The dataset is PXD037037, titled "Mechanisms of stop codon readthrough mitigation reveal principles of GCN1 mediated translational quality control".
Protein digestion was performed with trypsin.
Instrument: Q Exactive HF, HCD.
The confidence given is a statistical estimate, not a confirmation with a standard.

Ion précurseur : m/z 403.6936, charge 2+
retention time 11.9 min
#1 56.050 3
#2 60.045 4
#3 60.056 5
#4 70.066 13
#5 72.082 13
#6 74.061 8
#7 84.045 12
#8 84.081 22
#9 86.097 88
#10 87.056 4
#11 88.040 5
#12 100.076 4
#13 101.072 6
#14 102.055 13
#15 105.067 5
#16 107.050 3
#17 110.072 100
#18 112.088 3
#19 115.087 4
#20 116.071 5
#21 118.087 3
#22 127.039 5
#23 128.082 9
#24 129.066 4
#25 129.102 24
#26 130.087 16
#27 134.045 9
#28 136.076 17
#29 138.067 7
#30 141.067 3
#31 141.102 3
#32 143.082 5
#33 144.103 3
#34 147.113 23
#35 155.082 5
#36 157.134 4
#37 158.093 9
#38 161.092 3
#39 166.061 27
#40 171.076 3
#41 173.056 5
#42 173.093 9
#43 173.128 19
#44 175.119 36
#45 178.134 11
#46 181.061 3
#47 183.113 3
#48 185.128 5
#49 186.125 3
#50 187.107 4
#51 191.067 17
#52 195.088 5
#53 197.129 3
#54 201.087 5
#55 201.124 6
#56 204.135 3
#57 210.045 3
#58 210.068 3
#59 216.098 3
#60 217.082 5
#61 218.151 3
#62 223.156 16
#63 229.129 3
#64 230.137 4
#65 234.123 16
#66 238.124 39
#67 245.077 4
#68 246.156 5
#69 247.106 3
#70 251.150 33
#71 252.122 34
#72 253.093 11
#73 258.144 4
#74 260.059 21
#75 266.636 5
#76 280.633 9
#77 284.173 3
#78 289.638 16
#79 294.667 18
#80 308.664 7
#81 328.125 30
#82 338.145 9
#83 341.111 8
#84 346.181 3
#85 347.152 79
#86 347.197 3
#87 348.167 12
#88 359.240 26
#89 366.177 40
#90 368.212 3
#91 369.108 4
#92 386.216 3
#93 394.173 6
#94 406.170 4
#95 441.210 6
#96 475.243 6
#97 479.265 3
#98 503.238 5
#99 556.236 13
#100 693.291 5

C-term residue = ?
Residue: aspartate (D).

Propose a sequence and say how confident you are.
LHDLHGD (prob. 0.99)

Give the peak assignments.
Imm-H at 110.072 | Imm-L/I at 86.097 | y6++ at 347.152 | b3 at 366.177 | b2 at 251.150 | y3 at 328.125 | y2 at 191.067 | a2 at 223.156 | y5 at 556.236 | b3-H2O at 348.167 | internal HD at 253.093 | y6-H2O++ at 338.145 | y1 at 134.045 | b5++ at 308.664 | y4 at 441.210 | internal HDLH at 503.238 | y6 at 693.291 | y2-H2O at 173.056 | internal HG at 195.088 | Imm-D at 88.040 | b4 at 479.265

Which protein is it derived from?
Small ribosomal subunit protein eS1 (rps-3A, P48154, Caenorhabditis elegans), residues 226 to 232.

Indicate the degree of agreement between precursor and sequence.
The expected m/z is 403.6932, making the error +1.0 ppm.

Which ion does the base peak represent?
The signal at m/z 110.072 is annotated Imm-H: the immonium ion of histidine.